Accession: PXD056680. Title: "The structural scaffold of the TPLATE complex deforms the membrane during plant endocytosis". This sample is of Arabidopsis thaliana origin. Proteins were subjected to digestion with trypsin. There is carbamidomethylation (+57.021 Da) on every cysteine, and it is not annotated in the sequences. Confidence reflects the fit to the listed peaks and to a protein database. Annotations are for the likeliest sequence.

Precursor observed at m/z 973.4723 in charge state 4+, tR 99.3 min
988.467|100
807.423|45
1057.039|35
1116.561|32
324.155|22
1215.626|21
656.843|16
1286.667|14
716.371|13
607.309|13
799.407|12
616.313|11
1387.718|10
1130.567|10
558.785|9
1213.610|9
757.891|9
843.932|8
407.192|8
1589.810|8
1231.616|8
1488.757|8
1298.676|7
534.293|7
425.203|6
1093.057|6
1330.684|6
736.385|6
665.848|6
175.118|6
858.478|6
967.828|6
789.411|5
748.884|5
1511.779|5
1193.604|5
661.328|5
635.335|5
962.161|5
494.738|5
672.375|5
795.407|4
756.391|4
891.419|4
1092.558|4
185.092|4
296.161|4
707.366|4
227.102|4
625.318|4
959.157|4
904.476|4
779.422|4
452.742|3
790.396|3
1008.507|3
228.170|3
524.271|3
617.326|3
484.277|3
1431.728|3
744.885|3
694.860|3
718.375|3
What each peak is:
- y1, 175.118
- y6, 672.375
- y8, 858.478
- y15, 1511.779
- y15++, 756.391
Best match: DSNTSSVPAAVPSHSTGENVSAGVQPGLGDDVSVAQINAR 60%
Neutral mass: 3889.860 Da